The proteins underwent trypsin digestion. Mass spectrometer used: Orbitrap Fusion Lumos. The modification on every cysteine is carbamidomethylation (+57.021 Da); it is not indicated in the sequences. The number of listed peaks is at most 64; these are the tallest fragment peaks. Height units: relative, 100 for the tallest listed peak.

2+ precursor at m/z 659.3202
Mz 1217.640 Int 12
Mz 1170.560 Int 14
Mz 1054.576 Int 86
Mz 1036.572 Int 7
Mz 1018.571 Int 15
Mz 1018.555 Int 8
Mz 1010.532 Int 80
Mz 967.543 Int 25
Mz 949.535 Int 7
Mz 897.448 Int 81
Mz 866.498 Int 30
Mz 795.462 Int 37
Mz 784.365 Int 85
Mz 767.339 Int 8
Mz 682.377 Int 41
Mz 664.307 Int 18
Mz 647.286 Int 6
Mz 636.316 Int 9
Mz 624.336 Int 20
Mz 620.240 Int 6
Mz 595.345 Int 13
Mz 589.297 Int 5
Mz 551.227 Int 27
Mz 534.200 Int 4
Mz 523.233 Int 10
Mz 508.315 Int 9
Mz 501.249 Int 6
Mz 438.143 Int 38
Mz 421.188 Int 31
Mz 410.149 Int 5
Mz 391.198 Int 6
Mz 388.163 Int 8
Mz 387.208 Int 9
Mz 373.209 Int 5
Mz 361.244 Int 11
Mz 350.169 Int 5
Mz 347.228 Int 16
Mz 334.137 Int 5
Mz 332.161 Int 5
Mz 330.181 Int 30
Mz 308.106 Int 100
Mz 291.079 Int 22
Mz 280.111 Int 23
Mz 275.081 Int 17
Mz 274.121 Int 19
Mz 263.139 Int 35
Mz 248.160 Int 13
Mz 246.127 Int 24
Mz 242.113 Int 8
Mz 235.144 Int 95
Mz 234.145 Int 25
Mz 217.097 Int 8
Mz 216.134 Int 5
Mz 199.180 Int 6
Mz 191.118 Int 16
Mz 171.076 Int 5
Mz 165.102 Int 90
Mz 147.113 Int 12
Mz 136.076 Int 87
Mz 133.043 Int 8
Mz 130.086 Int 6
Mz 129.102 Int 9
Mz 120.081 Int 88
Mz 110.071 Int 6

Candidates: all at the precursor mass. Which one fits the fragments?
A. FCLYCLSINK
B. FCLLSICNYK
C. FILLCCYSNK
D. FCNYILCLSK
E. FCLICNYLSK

Candidate E: FCLICNYLSK. How many b and y ions match? 6 for A, 7 for B, 2 for C, 6 for D and 10 for E.

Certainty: 99%
Peaks accounted for: 120.08 = Imm-F, 129.10 = y1-18, 130.09 = y1-17, 133.04 = Imm-C(cam), 136.08 = Imm-Y, 147.11 = y1, 216.13 = y2-18, 234.15 = y2, 246.13 = int(CL-28), 274.12 = int(CL), 275.08 = int(CN), 280.11 = a2, 308.11 = b2, 347.23 = y3, 387.21 = int(CLI), 388.16 = int(ICN), 391.20 = int(NYL), 421.19 = b3, 438.14 = int(CNY), 501.25 = int(LICN), 551.23 = int(ICNY), 624.34 = y5, 767.34 = y6-17, 784.37 = y6, 897.45 = y7, 1010.53 = y8, 1170.56 = y9